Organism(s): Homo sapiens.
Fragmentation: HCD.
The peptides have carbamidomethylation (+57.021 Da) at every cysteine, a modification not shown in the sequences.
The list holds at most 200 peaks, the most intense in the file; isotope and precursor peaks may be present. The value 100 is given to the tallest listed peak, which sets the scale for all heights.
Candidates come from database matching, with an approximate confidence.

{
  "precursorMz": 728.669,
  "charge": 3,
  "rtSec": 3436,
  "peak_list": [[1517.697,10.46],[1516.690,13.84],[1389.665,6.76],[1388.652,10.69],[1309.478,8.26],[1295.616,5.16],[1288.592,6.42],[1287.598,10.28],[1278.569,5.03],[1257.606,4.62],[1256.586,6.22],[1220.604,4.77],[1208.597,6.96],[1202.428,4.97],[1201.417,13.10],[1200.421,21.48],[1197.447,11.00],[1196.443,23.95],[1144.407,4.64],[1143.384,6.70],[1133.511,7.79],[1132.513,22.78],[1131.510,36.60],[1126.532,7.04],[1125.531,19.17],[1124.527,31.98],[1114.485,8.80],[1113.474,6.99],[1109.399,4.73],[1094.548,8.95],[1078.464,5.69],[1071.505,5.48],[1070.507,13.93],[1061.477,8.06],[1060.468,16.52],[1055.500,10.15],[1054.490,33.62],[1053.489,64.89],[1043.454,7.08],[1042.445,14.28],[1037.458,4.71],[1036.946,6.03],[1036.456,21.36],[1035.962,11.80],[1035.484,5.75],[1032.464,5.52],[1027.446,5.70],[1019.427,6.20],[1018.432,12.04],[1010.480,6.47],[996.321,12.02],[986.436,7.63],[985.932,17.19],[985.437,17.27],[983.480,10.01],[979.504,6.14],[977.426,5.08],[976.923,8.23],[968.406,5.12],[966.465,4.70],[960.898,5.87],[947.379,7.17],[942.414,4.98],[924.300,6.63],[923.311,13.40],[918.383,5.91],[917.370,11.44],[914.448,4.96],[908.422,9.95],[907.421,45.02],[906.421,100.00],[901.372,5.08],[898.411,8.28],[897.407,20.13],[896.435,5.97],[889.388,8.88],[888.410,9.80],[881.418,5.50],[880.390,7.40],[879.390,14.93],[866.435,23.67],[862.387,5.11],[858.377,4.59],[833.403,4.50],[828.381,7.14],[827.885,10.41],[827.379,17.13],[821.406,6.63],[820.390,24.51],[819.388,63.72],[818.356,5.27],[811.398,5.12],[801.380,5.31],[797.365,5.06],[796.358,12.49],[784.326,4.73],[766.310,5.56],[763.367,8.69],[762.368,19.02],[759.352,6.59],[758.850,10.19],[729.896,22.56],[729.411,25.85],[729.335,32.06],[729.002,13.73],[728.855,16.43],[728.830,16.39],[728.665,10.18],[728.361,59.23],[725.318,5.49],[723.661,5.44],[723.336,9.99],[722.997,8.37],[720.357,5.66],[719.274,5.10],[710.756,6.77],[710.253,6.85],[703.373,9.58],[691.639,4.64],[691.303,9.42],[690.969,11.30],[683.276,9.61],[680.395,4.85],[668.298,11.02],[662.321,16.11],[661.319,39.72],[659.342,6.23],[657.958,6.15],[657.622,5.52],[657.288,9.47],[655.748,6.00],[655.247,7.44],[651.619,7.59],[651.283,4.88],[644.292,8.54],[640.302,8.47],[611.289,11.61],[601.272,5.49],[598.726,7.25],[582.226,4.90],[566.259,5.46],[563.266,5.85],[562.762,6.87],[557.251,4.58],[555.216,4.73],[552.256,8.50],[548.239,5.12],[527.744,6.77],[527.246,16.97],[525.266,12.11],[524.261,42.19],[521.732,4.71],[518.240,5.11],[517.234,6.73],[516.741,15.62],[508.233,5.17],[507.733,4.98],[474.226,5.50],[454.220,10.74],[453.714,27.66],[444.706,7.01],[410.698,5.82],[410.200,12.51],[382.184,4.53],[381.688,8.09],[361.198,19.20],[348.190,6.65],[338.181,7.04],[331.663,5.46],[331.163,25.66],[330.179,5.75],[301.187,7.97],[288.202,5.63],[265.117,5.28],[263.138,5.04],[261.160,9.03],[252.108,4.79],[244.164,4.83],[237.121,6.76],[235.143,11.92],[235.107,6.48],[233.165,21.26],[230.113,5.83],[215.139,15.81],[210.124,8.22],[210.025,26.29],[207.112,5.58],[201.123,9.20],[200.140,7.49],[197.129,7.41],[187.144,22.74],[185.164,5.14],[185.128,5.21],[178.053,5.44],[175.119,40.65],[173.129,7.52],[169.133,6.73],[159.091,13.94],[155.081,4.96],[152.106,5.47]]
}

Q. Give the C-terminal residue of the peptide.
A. R = arginine.

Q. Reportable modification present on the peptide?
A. Nope.

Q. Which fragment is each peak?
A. y_7 (906.421); y_8 (1053.489); y_6 (819.388); y_7 isotope (907.421); y_3 (524.261); y_1 (175.119); y_4 (661.319); b_11 (1131.510); y_8 isotope (1054.490); precursor 3+ 2nd isotope (729.335); y_9 (1124.527); y_7 2+ (453.714); y_4 2+ (331.163); y_6 isotope (820.390); b_11 isotope (1132.513); a_2 (187.144); y_8-NH3 (1036.456); b_9 (897.407); y_2 (361.198); y_9 isotope (1125.531); y_5 (762.368); y_17 2+ (985.437); y_17 2+ isotope (985.932); y_14 2+ (827.379); y_8 2+ (527.246); b_10 (1060.468); y_4 isotope (662.321); b_2 (215.139); b_9-H2O (879.390); imm W (159.091); y_13 (1516.690); precursor 3+ isotope (729.002); y_6 2+ (410.200); b_8 (796.358); y_3 isotope (525.266); y_18 2+ (1035.962); y_18 3+ (690.969); b_6 (668.298); y_7 2+ isotope (454.220); y_13 isotope (1517.697); y_14 2+ isotope (827.885); y_10 (1287.598); y_13 2+ (758.850); precursor 3+ (728.665); y_8 2nd isotope (1055.500); precursor-NH3 3+ isotope (723.336); y_7 2nd isotope (908.422); y_7-H2O (888.410); y_17 3+ (657.288); y_18 3+ isotope (691.303); y_7-NH3 (889.388); b_11-NH3 (1114.485); y_5 isotope (763.367); y_10 2+ (644.292); a_6 (640.302); precursor-NH3 3+ (722.997); b_9 isotope (898.411); y_17-NH3 2+ (976.923); y_5 2+ (381.688); b_10 isotope (1061.477); b_11 2nd isotope (1133.511); y_17 2+ 2nd isotope (986.436); b_2-H2O (197.129); b_9-H2O isotope (880.390); y_14 2+ 2nd isotope (828.381); y_9 2nd isotope (1126.532); y_7-H2O 2+ (444.706); y_9 2+ (562.762); y_8 2+ isotope (527.744); int TY-CO (237.121); y_13 2+ isotope (759.352); int YA (235.107); y_10 isotope (1288.592); y_17 3+ 2nd isotope (657.958); y_9 2+ isotope (563.266); int GAT (230.113); y_6 2+ isotope (410.698); y_8-H2O (1035.484); y_18-NH3 2+ (1027.446); int YA-CO (207.112); y_17 3+ isotope (657.622); b_7 (725.318); y_4 2+ isotope (331.663); b_11 2+ (566.259); y_6-H2O (801.380); int TY (265.117); y_17-NH3 2+ isotope (977.426); b_8 isotope (797.365); b_12 (1278.569); int NH (252.108); y_8-NH3 isotope (1037.458); b_10-H2O 2+ (521.732); y_18 3+ 2nd isotope (691.639); b_11-H2O 2+ (557.251)

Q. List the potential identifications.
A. LTSDNHGATYAFSGTHYWR
Match confidence: confident
Close rivals: -